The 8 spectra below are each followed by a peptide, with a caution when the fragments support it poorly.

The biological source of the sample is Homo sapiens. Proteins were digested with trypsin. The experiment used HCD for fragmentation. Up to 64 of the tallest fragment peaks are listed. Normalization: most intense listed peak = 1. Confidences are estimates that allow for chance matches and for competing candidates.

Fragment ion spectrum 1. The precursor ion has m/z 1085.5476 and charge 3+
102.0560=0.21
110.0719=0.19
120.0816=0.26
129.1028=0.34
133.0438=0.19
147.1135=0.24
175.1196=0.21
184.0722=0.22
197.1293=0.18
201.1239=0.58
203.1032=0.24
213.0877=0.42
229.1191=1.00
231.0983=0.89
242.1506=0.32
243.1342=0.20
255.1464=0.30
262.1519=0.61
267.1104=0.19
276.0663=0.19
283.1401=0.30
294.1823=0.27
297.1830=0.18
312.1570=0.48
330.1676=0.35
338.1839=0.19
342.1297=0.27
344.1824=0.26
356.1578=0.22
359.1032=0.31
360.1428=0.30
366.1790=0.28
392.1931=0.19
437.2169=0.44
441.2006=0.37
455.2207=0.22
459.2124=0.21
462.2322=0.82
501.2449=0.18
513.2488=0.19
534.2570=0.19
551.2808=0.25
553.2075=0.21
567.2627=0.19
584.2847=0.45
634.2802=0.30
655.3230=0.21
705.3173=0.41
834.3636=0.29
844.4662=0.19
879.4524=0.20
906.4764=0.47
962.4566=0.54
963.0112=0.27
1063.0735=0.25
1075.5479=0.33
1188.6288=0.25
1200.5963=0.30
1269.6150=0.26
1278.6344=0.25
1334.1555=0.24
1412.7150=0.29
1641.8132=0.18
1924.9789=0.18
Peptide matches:
1. VETELQGVC[Carbamidomethyl]DTVLGLLDSHLIKEAGDAESR, 0.90
Modifications: carbamidomethylation on C9 | Elemental formula: C137H228N38O51S
Fragment matches: 175.1196 [y1]; 262.1519 [y2]; 462.2322 [y4]; 634.2802 [y6]; 705.3173 [y7]; 834.3636 [y8]; 962.4566 [y9]; 1075.5479 [y10]; 1188.6288 [y11]; 1412.7150 [y13]; 229.1191 [b2]; 330.1676 [b3]; 459.2124 [b4]; 312.1570 [b3-H2O]; 441.2006 [b4-H2O]; 201.1239 [a2]; 338.1839 [int. SHL]; 342.1297 [int. ETE-H2O]; 344.1824 [int. TEL]; 360.1428 [int. ETE]; 102.0560 [E immonium]; 110.0719 [H immonium]; 133.0438 [C(cam) immonium]

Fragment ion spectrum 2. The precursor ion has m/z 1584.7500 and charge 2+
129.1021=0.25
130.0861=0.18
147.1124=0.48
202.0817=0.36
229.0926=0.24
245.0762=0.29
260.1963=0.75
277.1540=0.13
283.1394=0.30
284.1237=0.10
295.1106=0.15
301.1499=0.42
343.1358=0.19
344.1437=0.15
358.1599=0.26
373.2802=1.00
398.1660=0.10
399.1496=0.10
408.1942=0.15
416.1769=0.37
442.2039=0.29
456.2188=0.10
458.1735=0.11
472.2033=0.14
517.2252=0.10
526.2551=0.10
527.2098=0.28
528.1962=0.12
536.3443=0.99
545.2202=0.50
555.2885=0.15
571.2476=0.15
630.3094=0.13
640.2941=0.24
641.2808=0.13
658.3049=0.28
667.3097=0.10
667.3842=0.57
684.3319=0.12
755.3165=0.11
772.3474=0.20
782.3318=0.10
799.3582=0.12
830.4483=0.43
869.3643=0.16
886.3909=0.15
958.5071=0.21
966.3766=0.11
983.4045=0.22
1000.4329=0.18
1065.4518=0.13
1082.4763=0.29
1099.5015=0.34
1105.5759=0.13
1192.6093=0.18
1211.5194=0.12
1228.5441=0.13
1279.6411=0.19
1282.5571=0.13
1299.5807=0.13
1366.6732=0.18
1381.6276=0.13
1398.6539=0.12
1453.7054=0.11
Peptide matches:
1. NSVDELNNNVEAVSQTSSSSFQYMYLLK selected as M+1, 0.90
Modifications: none | Elemental formula: C136H211N35O50S
Fragment matches: 147.1124 [y1]; 260.1963 [y2]; 373.2802 [y3]; 536.3443 [y4]; 667.3842 [y5]; 830.4483 [y6]; 958.5071 [y7]; 1105.5759 [y8]; 1192.6093 [y9]; 1279.6411 [y10]; 1366.6732 [y11]; 1453.7054 [y12]; 202.0817 [b2]; 301.1499 [b3]; 416.1769 [b4]; 545.2202 [b5]; 658.3049 [b6]; 772.3474 [b7]; 886.3909 [b8]; 1000.4329 [b9]; 1099.5015 [b10]; 1228.5441 [b11]; 1299.5807 [b12]; 1398.6539 [b13]; 129.1021 [y1-H2O]; 130.0861 [y1-NH3]; 283.1394 [b3-H2O]; 284.1237 [b3-NH3]; 398.1660 [b4-H2O]; 399.1496 [b4-NH3]; 527.2098 [b5-H2O]; 528.1962 [b5-NH3]; 640.2941 [b6-H2O]; 641.2808 [b6-NH3]; 755.3165 [b7-NH3]; 869.3643 [b8-NH3]; 983.4045 [b9-NH3]; 1082.4763 [b10-NH3]; 1211.5194 [b11-NH3]; 1282.5571 [b12-NH3]; 1381.6276 [b13-NH3]; 517.2252 [a5]; 630.3094 [a6]; 229.0926 [int. NN]; 245.0762 [int. DE]; 277.1540 [int. YL]; 295.1106 [int. YM]; 343.1358 [int. NNN]; 344.1437 [int. VDE]; 358.1599 [int. DEL]; 408.1942 [int. MYL]; 442.2039 [int. NNNV]; 456.2188 [int. LNNN]; 458.1735 [int. YMY]; 472.2033 [int. DELN]

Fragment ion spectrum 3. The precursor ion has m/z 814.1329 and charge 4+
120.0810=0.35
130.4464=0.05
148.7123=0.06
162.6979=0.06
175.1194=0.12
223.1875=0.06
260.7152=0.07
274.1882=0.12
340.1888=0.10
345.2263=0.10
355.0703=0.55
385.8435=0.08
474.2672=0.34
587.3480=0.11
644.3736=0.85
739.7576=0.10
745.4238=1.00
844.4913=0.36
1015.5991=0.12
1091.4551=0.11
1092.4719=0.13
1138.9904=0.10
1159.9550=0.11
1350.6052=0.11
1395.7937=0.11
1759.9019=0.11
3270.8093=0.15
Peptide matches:
1. GHLESDMFSSPLETDSM[Oxidation]DPFGLVTGLEAVR, 0.80
2. GHLESDM[Oxidation]FSSPLETDSMDPFGLVTGLEAVR, 0.10
The site of the modification is ambiguous.
Fragment matches, assuming the first: 175.1194 [y1]; 274.1882 [y2]; 345.2263 [y3]; 474.2672 [y4]; 587.3480 [y5]; 644.3736 [y6]; 745.4238 [y7]; 844.4913 [y8]; 1091.4551 [b10]; 1759.9019 [y17-CH4SO]; 340.1888 [int. PLE]; 120.0810 [F immonium]

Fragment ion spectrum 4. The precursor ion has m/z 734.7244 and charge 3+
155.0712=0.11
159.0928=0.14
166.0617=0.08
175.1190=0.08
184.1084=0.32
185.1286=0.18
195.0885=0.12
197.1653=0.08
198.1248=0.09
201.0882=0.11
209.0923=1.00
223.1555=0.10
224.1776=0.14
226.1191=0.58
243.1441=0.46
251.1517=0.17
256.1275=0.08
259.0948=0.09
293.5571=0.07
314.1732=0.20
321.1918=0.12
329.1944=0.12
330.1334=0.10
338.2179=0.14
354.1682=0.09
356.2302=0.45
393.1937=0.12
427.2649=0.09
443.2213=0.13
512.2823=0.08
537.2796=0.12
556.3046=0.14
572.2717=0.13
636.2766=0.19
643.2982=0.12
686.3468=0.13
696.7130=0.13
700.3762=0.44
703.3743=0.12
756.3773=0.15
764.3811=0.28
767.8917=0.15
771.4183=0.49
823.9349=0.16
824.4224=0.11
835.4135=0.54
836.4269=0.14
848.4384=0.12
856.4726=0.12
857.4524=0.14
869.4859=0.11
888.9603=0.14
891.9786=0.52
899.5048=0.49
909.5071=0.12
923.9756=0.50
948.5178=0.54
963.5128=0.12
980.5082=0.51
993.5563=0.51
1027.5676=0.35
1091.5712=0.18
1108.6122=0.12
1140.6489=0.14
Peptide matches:
1. NKLAELEEALQKAKQDM[Oxidation]AR, 0.99
Modifications: oxidation on M17 | Elemental formula: C92H160N28O32S
Fragment matches: 175.1190 [y1]; 393.1937 [y3]; 636.2766 [y5]; 764.3811 [y6]; 835.4135 [y7]; 963.5128 [y8]; 1091.5712 [y9]; 823.9349 [y14++]; 923.9756 [y16++]; 980.5082 [y17++]; 696.7130 [y18+++]; 243.1441 [b2]; 356.2302 [b3]; 427.2649 [b4]; 556.3046 [b5]; 329.1944 [y3-CH4SO]; 700.3762 [y6-CH4SO]; 771.4183 [y7-CH4SO]; 899.5048 [y8-CH4SO]; 1027.5676 [y9-CH4SO]; 537.2796 [y9-H2O++]; 1140.6489 [y10-CH4SO]; 891.9786 [y16-CH4SO++]; 948.5178 [y17-CH4SO++]; 226.1191 [b2-NH3]; 338.2179 [b3-H2O]; 314.1732 [int. LAE]; 330.1334 [int. EEA]

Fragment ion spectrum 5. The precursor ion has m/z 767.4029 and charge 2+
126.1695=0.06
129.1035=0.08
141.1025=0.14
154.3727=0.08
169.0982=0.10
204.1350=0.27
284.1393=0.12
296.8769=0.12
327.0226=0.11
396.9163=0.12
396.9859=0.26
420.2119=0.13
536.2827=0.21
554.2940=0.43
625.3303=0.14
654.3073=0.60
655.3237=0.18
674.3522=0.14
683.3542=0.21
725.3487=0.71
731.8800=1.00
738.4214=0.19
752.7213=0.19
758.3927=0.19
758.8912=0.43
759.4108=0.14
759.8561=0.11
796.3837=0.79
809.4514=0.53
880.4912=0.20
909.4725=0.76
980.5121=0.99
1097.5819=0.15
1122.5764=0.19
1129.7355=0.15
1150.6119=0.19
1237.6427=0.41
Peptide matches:
1. APQSK[Acetyl]ALAASFSEGK, 0.98
Modifications: acetylation on K5 | Elemental formula: C67H108N18O23
Fragment matches: 204.1350 [y2]; 420.2119 [y4]; 654.3073 [y6]; 725.3487 [y7]; 796.3837 [y8]; 909.4725 [y9]; 980.5121 [y10]; 1150.6119 [y11]; 1237.6427 [y12]; 683.3542 [y13++]; 731.8800 [y14++]; 169.0982 [b2]; 554.2940 [b5]; 625.3303 [b6]; 738.4214 [b7]; 809.4514 [b8]; 880.4912 [b9]; 129.1035 [y1-H2O]; 674.3522 [y13-H2O++]; 536.2827 [b5-H2O]; 141.1025 [a2]; 758.3927 [precursor-H2O++]; 758.8912 [precursor-NH3++]

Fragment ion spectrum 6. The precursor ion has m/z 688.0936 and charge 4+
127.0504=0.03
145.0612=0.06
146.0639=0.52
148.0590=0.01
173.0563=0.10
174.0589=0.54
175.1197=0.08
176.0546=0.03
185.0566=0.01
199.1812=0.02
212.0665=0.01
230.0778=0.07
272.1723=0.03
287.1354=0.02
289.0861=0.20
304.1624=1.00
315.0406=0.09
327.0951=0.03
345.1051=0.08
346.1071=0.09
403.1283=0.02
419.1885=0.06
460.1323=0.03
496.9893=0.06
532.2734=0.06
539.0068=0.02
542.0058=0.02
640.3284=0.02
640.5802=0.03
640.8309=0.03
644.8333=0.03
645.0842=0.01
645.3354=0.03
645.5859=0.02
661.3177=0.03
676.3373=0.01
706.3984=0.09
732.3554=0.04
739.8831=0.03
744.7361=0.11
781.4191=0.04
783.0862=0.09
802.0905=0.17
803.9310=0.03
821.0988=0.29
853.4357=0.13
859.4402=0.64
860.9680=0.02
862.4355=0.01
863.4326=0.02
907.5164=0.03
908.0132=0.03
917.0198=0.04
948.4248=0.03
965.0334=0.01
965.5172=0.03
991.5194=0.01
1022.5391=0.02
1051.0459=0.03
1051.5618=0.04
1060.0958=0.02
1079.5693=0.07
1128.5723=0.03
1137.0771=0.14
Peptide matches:
1. [Acetyl]-MDGGDDGNLIIKKRFVSEAELDER, 0.99
Modifications: acetylation on the N-terminus | Elemental formula: C116H189N33O42S
Fragment matches: 175.1197 [y1]; 304.1624 [y2]; 419.1885 [y3]; 532.2734 [y4]; 661.3177 [y5]; 732.3554 [y6]; 948.4248 [y8]; 739.8831 [y12++]; 803.9310 [y13++]; 917.0198 [y15++]; 706.3984 [y18+++]; 744.7361 [y19+++]; 783.0862 [y20+++]; 802.0905 [y21+++]; 821.0988 [y22+++]; 859.4402 [y23+++]; 644.8333 [y23++++]; 174.0589 [b1]; 289.0861 [b2]; 346.1071 [b3]; 403.1283 [b4]; 287.1354 [y2-NH3]; 908.0132 [y15-H2O++]; 146.0639 [a1]; 145.0612 [int. DG-CO]; 173.0563 [int. DG]; 230.0778 [int. DGG]; 345.1051 [int. DGGD]; 645.0842 [y23++++ isotope]; 645.3354 [y23++++ 2nd isotope]; 645.5859 [y23++++ 3rd isotope]

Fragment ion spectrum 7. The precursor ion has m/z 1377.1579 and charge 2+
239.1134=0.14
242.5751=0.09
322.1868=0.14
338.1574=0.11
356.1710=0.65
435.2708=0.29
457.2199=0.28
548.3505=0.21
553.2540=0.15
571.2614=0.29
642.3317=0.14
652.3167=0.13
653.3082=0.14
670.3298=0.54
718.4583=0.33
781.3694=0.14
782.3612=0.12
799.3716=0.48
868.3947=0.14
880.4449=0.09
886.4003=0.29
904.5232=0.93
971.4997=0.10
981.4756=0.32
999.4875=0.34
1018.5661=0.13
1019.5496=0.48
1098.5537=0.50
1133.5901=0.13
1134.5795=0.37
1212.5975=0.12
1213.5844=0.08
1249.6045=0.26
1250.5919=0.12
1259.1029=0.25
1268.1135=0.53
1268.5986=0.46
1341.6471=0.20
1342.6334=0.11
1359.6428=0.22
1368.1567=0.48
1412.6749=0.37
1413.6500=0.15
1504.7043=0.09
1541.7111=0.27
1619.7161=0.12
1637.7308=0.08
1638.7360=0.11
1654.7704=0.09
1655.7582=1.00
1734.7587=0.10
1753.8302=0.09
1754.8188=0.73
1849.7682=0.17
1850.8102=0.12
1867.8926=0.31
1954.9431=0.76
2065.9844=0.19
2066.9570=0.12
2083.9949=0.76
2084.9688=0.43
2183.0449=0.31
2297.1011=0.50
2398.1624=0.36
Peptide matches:
1. FAHTNVESLVNEYDDN[Deamidated]GEGIILFR, 0.99
Modifications: deamidation on N16 | Elemental formula: C122H181N31O42
Fragment matches: 322.1868 [y2]; 435.2708 [y3]; 548.3505 [y4]; 718.4583 [y6]; 904.5232 [y8]; 1019.5496 [y9]; 1134.5795 [y10]; 1249.6045 [y11]; 1412.6749 [y12]; 1541.7111 [y13]; 1655.7582 [y14]; 1754.8188 [y15]; 1867.8926 [y16]; 1954.9431 [y17]; 2083.9949 [y18]; 2183.0449 [y19]; 2297.1011 [y20]; 2398.1624 [y21]; 1268.1135 [y22++]; 356.1710 [b3]; 457.2199 [b4]; 571.2614 [b5]; 670.3298 [b6]; 799.3716 [b7]; 886.4003 [b8]; 999.4875 [b9]; 1098.5537 [b10]; 1212.5975 [b11]; 1341.6471 [b12]; 1504.7043 [b13]; 1619.7161 [b14]; 1734.7587 [b15]; 1849.7682 [b16]; 1637.7308 [y14-H2O]; 1638.7360 [y14-NH3]; 2065.9844 [y18-H2O]; 2066.9570 [y18-NH3]; 1259.1029 [y22-H2O++]; 338.1574 [b3-H2O]; 553.2540 [b5-H2O]; 652.3167 [b6-H2O]; 653.3082 [b6-NH3]; 781.3694 [b7-H2O]; 868.3947 [b8-H2O]; 981.4756 [b9-H2O]; 642.3317 [a6]; 971.4997 [a9]; 1368.1567 [precursor-H2O++]; 239.1134 [int. HT]

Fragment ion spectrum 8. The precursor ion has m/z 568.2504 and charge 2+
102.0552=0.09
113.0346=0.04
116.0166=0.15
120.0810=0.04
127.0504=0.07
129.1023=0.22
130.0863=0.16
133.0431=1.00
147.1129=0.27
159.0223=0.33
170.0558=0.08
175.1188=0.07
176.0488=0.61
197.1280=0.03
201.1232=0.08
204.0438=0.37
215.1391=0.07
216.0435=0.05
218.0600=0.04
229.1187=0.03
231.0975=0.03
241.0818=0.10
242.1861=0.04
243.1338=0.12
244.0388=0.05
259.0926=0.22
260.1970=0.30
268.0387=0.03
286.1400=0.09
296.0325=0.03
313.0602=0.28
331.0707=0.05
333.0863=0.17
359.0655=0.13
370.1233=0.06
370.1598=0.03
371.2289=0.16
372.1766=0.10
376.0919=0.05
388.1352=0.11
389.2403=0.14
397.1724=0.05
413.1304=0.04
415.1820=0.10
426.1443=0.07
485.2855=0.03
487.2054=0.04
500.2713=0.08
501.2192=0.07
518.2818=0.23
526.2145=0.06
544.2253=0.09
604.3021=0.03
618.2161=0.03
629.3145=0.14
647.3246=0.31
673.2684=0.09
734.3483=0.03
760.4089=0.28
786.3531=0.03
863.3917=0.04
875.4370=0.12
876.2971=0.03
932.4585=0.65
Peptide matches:
1. [Carbamyl]-C[Carbamidomethyl]GDLEEELK, 0.99
Modifications: carbamylation on the N-terminus and carbamidomethylation on C1 | Elemental formula: C45H74N12O20S
Fragment matches: 147.1129 [y1]; 260.1970 [y2]; 389.2403 [y3]; 518.2818 [y4]; 647.3246 [y5]; 760.4089 [y6]; 875.4370 [y7]; 932.4585 [y8]; 204.0438 [b1]; 376.0919 [b3]; 618.2161 [b5]; 876.2971 [b7]; 129.1023 [y1-H2O]; 130.0863 [y1-NH3]; 242.1861 [y2-H2O]; 371.2289 [y3-H2O]; 500.2713 [y4-H2O]; 629.3145 [y5-H2O]; 176.0488 [a1]; 201.1232 [int. DL-CO]; 215.1391 [int. LE-CO]; 229.1187 [int. DL]; 231.0975 [int. EE-CO]; 241.0818 [int. EE-H2O]; 243.1338 [int. LE]; 259.0926 [int. EE]; 286.1400 [int. GDL]; 370.1233 [int. EEE-H2O]; 372.1766 [int. LEE]; 388.1352 [int. EEE]; 415.1820 [int. GDLE]; 487.2054 [int. DLEE]; 501.2192 [int. LEEE]; 102.0552 [E immonium]; 133.0431 [C(cam) immonium]